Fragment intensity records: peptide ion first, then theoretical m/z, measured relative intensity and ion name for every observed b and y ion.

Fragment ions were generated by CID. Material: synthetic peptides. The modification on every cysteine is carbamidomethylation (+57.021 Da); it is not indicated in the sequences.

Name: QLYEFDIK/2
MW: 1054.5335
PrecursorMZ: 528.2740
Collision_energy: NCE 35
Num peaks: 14
242.150 18 b2
260.197 66 y2
261.650 5 y4^2
375.224 57 y3
405.213 5 b3
407.703 60 y6^2
464.245 1 y7^2
522.292 100 y4
651.335 68 y5
681.324 2 b5
796.351 29 b6
814.398 62 y6
909.435 2 b7
927.482 1 y7

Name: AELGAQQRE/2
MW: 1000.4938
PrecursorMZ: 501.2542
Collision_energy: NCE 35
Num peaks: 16
201.087 20 b2
304.162 9 y2
314.171 13 b3
371.193 4 b4
401.214 100 y7^2
427.728 18 b8^2
432.220 12 y3
442.230 9 b5
465.736 2 y8^2
560.279 18 y4
570.288 6 b6
631.316 12 y5
688.337 42 y6
698.347 4 b7
801.421 19 y7
854.448 3 b8

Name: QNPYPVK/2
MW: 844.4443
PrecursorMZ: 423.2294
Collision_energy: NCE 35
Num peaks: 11
147.113 6 y1
243.109 29 b2
246.181 3 y2
302.179 94 y5^2
343.234 100 y3
359.200 6 y6^2
503.225 3 b4
506.297 6 y4
603.350 94 y5
699.346 10 b6
717.393 6 y6

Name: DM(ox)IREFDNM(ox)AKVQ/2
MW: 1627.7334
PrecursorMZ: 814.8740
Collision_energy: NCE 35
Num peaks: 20
246.145 1 y2
374.240 4 y3
445.277 2 y4
532.255 3 b4
592.312 7 y5
628.258 6 b10^2
661.297 5 b5
683.843 6 y11^2
692.305 14 b11^2
706.355 31 y6
741.839 100 b12^2
757.361 31 y12^2
808.366 2 b6
923.393 42 b7
968.451 2 y8
1037.436 5 b8
1097.493 1 y9
1184.471 8 b9
1255.508 27 b10
1383.603 6 b11

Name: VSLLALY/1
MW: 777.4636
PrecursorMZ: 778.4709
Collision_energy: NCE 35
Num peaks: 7
300.192 1 b3
366.202 2 y3
413.276 5 b4
479.286 5 y4
484.313 33 b5
592.370 4 y5
597.397 100 b6

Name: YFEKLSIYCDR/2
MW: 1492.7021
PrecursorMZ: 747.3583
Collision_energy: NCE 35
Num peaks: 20
311.139 12 b2
440.182 11 b3
441.242 3 b7^2
450.177 9 y3
527.771 13 y8^2
568.277 11 b4
592.292 13 y9^2
613.240 37 y4
665.827 9 y10^2
681.361 32 b5
726.324 21 y5
768.393 6 b6
813.356 100 y6
881.477 11 b7
926.440 66 y7
1044.540 5 b8
1054.535 15 y8
1183.578 10 y9
1204.571 1 b9
1319.598 9 b10